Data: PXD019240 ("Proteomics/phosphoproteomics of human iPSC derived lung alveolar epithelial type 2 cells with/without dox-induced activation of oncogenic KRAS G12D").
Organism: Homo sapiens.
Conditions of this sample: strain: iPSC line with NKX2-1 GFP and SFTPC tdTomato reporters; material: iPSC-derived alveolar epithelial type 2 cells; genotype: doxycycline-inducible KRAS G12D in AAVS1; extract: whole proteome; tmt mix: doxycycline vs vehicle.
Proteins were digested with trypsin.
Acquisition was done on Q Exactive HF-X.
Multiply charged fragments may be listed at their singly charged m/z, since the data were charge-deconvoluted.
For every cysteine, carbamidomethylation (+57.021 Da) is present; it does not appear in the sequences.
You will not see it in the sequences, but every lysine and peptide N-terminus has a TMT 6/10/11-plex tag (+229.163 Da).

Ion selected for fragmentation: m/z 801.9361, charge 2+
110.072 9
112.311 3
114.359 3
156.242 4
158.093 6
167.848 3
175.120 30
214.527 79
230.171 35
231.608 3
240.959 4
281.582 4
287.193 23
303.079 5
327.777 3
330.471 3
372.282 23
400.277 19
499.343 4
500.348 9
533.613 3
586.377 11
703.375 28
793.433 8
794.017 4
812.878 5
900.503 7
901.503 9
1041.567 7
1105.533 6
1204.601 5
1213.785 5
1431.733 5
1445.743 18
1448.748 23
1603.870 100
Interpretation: GIVSAQDASLQER
Posterior probability: 99%
Molecular formula: C64[13C]4H116N19[15N]O24
Theoretical neutral mass: 1601.8576 Da
Protein's organism: Homo sapiens
Annotated peaks: 158.093 y1-NH3 | 175.120 y1 | 230.171 whole tag | 287.193 b1 | 372.282 a2 | 400.277 b2 | 499.343 b3 | 586.377 b4 | 703.375 y6 | 900.503 b7